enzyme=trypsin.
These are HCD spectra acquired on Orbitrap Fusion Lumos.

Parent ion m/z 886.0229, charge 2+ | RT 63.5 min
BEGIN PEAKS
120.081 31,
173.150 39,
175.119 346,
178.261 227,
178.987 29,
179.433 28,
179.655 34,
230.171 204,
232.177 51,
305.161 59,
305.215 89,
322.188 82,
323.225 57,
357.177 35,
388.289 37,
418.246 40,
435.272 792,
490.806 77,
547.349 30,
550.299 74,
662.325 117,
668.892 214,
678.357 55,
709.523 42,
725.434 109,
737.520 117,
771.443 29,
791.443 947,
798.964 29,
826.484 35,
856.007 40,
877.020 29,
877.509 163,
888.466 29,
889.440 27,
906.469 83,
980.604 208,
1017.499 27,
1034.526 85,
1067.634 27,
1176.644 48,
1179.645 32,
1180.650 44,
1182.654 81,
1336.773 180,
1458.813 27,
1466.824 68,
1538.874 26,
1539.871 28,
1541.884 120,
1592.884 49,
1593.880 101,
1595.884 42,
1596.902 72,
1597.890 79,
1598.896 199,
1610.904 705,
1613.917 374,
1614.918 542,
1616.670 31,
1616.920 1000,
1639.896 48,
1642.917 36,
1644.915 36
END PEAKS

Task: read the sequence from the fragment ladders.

The precursor appears at m/z 886.0229 with charge 2+; its neutral mass is 1770.031 Da.

For the y series, read from the C-terminus and start from water plus a proton (19.018):
y1 175.119: +156.101 = R
y2 322.188: +147.069 = F
y3 435.272: +113.084 = L/I
y4 550.299: +115.027 = D
y5 678.357: +128.058 = Q
y6 791.443: +113.086 = L/I
y7 906.469: +115.026 = D
y8 1034.526: +128.057 = Q
Intact peptide (MH+) less the final y ion: 736.51 = K(+304.21) with the terminal +304.21

Start at 1.007 (a proton) and follow the b series from the N-terminus:
b1 737.520: +736.513 = K(+304.21) with the terminal +304.21
b3 980.604: +243.084 = tentatively D + Q, or E + N, or G + W, order unknown
b? 1336.773: +356.169 = an unassigned stretch
MH+ minus water minus the last b ion: 416.25 = an unassigned stretch

The match is the peptide (tmtpro)-K(tmtpro)QDLQDLFR. Its calculated mass is 1770.029 Da. The masses do not tell L from I, so that choice is not read from the ladders.

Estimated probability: 99%
Fragment annotation: 120.081: immonium F, 175.119: y1, 305.161: y2-NH3, 305.215: whole tag, 322.188: y2, 357.177: int(QDL), 418.246: y3-NH3, 435.272: y3, 547.349: b4++, 550.299: y4, 668.892: b6++, 678.357: y5, 709.523: a1, 725.434: b7++, 737.520: b1, 791.443: y6, 798.964: b8++, 877.020: precursor-H2O++, 877.509: precursor-NH3++, 888.466: y7-H2O, 889.440: y7-NH3, 906.469: y7, 980.604: b3, 1017.499: y8-NH3, 1034.526: y8, 1336.773: b6